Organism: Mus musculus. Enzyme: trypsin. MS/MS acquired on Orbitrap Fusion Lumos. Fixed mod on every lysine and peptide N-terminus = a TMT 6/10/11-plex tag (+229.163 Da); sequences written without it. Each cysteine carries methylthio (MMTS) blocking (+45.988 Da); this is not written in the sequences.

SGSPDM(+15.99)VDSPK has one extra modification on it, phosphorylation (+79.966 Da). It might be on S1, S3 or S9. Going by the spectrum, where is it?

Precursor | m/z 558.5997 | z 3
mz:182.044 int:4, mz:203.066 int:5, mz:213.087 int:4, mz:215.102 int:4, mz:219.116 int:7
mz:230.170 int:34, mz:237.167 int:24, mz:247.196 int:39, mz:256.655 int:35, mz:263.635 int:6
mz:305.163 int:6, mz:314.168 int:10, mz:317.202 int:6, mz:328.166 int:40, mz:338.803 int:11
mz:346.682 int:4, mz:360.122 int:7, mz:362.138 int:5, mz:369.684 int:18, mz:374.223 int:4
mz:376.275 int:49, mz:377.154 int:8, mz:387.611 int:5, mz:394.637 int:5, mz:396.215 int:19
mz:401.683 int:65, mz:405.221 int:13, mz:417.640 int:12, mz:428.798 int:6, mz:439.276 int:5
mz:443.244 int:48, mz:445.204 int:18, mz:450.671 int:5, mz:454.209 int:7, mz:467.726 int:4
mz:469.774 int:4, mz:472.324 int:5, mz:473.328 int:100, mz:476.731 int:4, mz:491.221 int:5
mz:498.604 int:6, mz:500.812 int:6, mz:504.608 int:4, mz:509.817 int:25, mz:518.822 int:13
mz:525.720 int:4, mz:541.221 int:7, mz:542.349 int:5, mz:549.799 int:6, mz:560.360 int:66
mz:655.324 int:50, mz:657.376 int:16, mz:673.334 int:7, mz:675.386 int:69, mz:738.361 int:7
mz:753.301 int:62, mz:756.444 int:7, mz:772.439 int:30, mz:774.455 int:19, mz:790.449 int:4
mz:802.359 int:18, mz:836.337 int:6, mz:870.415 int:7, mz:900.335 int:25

Localized to S3: SGS(+79.97)PDM(+15.99)VDSPK. The signal assigned to b1 at 317.202 and b2 at 374.223 is compatible with S3 and not with S1. There is a fit between y3 at 560.360, y4 at 675.386 and b5 at 753.301 and S3, and none between y3 at 560.360, y4 at 675.386 and b5 at 753.301 and S9.

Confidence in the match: 0.99
Peak assignments: y2 473.328 | y4 675.386 | y3 560.360 | b5 753.301 | b5-H3PO4 655.324 | y1 376.275 | b3-H3PO4 443.244 | whole tag 230.170 | b6 900.335 | y2 2+ 237.167 | y5 774.455 | b6-H3PO4 802.359 | y4-H2O 657.376 | b3 541.221 | y5-H2O 756.444 | internal-PDM(+15.99) 360.122 | b1 317.202 | b6-CH4SO 836.337 | y3-H2O 542.349 | internal-DM(+15.99)V 362.138 | internal-DS 203.066 | internal-PD 213.087 | b2 374.223 | internal-VD 215.102